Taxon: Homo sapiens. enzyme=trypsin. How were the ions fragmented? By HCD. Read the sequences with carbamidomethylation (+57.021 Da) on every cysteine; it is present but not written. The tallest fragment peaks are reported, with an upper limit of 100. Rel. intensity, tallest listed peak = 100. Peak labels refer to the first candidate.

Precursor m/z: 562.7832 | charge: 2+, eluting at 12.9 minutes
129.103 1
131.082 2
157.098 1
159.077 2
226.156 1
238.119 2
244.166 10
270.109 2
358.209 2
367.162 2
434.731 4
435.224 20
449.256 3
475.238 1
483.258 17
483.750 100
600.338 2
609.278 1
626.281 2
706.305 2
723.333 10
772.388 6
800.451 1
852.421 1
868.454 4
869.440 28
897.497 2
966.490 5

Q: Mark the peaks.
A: y2+ +PK at 244.166, y3+ +N at 358.209, y5+ +LQ(deam) at 600.338, y7+ +GD at 772.388, y8+ +P at 869.440, y8++ at 435.224, y9+ +P at 966.490, y9++ at 483.750, b2+ +AS at 159.077, y1-H2O+ at 129.103, y2-H2O+ at 226.156, y8-NH3+ at 852.421, y9-NH3++ at 475.238, b3-H2O+ at 238.119, a2+ at 131.082, internal PGD at 270.109, internal PPGD at 367.162, internal PGDLQ(deam)N at 626.281

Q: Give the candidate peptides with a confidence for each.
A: ASPPGDLQ(deam)NPK [0.90]; ASPPGDLQN(deam)PK [0.05]

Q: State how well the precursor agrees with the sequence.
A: That is an error of +0.8 ppm, since the calculated m/z is 562.7828.